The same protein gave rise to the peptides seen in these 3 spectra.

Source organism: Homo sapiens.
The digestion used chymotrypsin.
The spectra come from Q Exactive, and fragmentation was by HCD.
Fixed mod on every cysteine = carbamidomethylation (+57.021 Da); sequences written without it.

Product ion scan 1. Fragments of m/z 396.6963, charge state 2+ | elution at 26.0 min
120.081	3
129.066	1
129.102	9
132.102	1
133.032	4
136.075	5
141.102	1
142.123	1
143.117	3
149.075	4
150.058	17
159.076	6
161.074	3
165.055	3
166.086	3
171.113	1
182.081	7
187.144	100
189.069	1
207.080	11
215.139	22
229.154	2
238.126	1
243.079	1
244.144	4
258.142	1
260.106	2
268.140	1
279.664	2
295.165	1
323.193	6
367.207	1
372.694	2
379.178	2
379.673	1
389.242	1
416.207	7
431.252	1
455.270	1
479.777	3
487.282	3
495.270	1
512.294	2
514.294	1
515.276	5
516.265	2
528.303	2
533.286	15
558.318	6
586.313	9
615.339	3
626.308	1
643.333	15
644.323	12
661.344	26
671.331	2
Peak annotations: 150.058 [y1], 189.069 [y2-H2O], 207.080 [y2], 243.079 [b2-NH3], 258.142 [b4++], 260.106 [b2], 416.207 [b3], 455.270 [int QRVA], 487.282 [a4], 515.276 [b4], 516.265 [y5-NH3], 533.286 [y5], 558.318 [a5], 586.313 [b5], 615.339 [a6], 626.308 [b6-NH3], 643.333 [b6], 644.323 [y6-NH3], 661.344 [y6]
First choice: MQRVAGM (0.99)

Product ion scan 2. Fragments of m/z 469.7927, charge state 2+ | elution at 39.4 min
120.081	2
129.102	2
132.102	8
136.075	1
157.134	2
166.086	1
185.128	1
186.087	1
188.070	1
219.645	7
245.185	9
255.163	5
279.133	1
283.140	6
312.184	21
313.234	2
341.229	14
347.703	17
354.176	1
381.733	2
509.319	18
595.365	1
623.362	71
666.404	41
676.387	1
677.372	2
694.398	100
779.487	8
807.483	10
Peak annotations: 132.102 [y1], 157.134 [int AL-CO], 185.128 [int AL], 186.087 [int AN], 219.645 [b4++], 245.185 [y2], 255.163 [b5++], 283.140 [int PAN], 312.184 [b6++], 313.234 [a3], 341.229 [b3], 347.703 [b7++], 354.176 [int PANA], 509.319 [b5], 595.365 [a6], 623.362 [b6], 666.404 [a7], 676.387 [b7-H2O], 677.372 [b7-NH3], 694.398 [b7], 779.487 [a8], 807.483 [b8]
First choice: RALPANAIL (0.99)

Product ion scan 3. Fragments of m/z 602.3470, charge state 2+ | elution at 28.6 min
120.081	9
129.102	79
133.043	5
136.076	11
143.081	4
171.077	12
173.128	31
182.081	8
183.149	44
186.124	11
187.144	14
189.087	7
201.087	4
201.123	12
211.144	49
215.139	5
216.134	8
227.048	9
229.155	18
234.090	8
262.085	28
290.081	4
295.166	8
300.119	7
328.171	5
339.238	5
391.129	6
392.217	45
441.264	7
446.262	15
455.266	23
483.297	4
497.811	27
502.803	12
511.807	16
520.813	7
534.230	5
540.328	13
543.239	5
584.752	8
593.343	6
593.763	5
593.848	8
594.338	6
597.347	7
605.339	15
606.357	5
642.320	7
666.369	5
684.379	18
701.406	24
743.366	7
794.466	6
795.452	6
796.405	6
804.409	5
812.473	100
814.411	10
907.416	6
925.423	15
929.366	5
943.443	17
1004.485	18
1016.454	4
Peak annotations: 136.076 [immonium Y], 182.081 [y1], 295.166 [y2], 328.171 [b3], 339.238 [int KPL], 392.217 [y3], 446.262 [b9-H2O++], 455.266 [b9++], 502.803 [b10-H2O++], 511.807 [b10++], 540.328 [b5], 593.343 [p-H2O++], 593.848 [p-H2O++ isotope], 597.347 [b6], 666.369 [b7-H2O], 684.379 [b7], 794.466 [b8-H2O], 795.452 [b8-NH3], 812.473 [b8]
First choice: NGRIVGSKPLY (0.99)

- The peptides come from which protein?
  Polyadenylate-binding protein 4 (PABPC4, Q13310).

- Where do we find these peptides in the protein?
  NGRIVGSKPLY (354-364), MQRVAGM (383-389), RALPANAIL (390-398).

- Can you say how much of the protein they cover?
  The sequence coverage is 27 of 644 residues, equal to 4%.